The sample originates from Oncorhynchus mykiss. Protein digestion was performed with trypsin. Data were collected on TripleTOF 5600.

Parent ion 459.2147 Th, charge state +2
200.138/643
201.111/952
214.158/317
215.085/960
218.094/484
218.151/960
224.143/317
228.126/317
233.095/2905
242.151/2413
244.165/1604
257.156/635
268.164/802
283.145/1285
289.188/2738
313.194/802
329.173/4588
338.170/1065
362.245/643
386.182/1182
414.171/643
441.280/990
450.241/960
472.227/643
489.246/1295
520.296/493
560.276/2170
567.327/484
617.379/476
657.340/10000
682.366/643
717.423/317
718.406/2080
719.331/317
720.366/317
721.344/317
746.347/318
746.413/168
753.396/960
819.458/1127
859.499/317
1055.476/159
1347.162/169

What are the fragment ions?
a2 233.095, y2 244.165, y6 2+ 329.173, y7-NH3 2+ 386.182, y4-NH3 472.227, y4 489.246, y5 560.276, y6 657.340

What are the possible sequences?
EMPANMPK
Match probability: 98%
Other possibilities: none close

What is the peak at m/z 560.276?
m/z 560.276 corresponds to y5, i.e. the last 5 residues (ANMPK), charge 1+.

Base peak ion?
m/z: 657.340 | Ion: y6 | Description: the last 6 residues (PANMPK), charge 1+

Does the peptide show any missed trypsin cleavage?
None were missed.